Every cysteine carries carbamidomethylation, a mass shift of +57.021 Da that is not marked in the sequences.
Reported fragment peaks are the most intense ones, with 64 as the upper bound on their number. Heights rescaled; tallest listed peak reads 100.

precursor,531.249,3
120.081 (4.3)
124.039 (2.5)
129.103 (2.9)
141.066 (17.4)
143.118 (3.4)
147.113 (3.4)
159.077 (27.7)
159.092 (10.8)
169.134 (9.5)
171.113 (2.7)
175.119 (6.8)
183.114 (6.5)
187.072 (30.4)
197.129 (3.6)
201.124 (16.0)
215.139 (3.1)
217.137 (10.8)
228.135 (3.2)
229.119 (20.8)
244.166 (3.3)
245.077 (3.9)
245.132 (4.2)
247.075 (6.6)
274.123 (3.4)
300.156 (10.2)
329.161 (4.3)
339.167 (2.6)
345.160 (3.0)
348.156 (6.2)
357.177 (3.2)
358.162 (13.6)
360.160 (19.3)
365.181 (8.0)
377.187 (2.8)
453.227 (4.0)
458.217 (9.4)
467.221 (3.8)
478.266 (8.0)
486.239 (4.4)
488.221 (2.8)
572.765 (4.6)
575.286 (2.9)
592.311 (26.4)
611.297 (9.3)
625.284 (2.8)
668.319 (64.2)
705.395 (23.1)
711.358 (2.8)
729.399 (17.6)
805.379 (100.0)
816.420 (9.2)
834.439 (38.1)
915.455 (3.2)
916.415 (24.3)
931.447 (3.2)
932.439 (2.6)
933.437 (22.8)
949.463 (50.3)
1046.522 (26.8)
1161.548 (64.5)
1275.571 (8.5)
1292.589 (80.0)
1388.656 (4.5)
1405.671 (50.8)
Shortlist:
- GELMDLQHGSAFMR [0.99]
Mods: none
Theoretical neutral mass: 1590.7283 Da
Bonds covered: 10 of 13
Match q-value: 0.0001
Observed mass: 1590.725 Da
Peak annotations: 120.081 immonium F | 159.077 a2 | 175.119 y1 | 187.072 b2 | 201.124 internal DL-CO | 217.137 internal LM-CO | 229.119 internal DL | 245.132 internal LM | 247.075 internal MD | 300.156 b3 | 357.177 internal DLQ | 360.160 internal LMD | 453.227 y3 | 458.217 y8-H2O²⁺ | 467.221 y8²⁺ | 488.221 internal MDLQ | 572.765 y10-NH3²⁺ | 611.297 y5 | 668.319 y6 | 805.379 y7 | 916.415 y8-NH3 | 933.437 y8 | 1046.522 y9 | 1161.548 y10 | 1275.571 y11-NH3 | 1292.589 y11 | 1388.656 y12-NH3 | 1405.671 y12

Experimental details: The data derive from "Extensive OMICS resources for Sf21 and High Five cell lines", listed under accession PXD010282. Species in the dataset: Spodoptera frugiperda and Trichoplusia ni. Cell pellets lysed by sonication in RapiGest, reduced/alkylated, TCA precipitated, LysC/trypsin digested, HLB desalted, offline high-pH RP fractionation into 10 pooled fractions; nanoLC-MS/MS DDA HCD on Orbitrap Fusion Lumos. Proteins were cut into peptides with trypsin. Note that fragments of known charge are reported as if singly charged.